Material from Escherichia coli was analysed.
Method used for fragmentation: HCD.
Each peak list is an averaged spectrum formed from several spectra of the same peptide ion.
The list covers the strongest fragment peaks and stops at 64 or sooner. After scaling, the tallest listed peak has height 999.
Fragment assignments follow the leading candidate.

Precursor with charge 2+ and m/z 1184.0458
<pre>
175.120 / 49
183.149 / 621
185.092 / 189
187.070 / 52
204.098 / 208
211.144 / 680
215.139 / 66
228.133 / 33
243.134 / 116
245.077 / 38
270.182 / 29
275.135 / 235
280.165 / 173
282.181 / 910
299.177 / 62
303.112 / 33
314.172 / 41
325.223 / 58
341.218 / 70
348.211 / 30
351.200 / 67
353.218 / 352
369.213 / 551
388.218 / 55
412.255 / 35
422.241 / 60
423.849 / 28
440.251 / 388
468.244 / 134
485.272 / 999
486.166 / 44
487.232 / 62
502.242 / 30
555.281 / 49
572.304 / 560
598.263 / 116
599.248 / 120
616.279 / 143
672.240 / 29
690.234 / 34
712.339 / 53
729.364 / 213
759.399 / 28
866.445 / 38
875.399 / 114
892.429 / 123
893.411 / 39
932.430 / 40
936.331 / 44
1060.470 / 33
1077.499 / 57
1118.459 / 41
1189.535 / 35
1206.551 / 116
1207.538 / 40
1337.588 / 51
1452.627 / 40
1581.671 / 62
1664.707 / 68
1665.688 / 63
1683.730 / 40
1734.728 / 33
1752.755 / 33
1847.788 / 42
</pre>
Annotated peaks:
  204.098 y2
  275.135 y3
  388.218 y4
  485.272 y5
  572.304 y6
  243.134 b2
  314.172 b3
  502.242 b5
  616.279 b6
  729.364 b7
  892.429 b8
  1077.499 b10
  1206.551 b11
  1337.588 b12
  1452.627 b13
  1581.671 b14
  187.070 y2-NH3
  468.244 y5-NH3
  555.281 y6-NH3
  598.263 b6-H2O
  599.248 b6-NH3
  712.339 b7-NH3
  875.399 b8-NH3
  932.430 b9-NH3
  1060.470 b10-NH3
  1189.535 b11-NH3
  1664.707 b15-H2O
  1665.688 b15-NH3
  215.139 a2
  183.149 PL-CO internal
  185.092 SP internal
  211.144 PL internal
  228.133 NL internal
  245.077 DE internal
  282.181 PLA internal
  303.112 GMN internal
  353.218 PLAA internal
  369.213 SPLA internal
  1207.538 b11 M+1
Match: LEAGMNLYGQEMDETISPLAAN
ID confidence: near certain
Modifications: none; Molecular formula: C100H159N25O37S2; Calculated mass: 2366.0770 Da; Protein: Aminomethyltransferase (gcvT, P27248); Taxon: Escherichia coli; Residues the ladder does not order: L1-E2, G4-M5, G9-Q10, T15-I16, A21-N22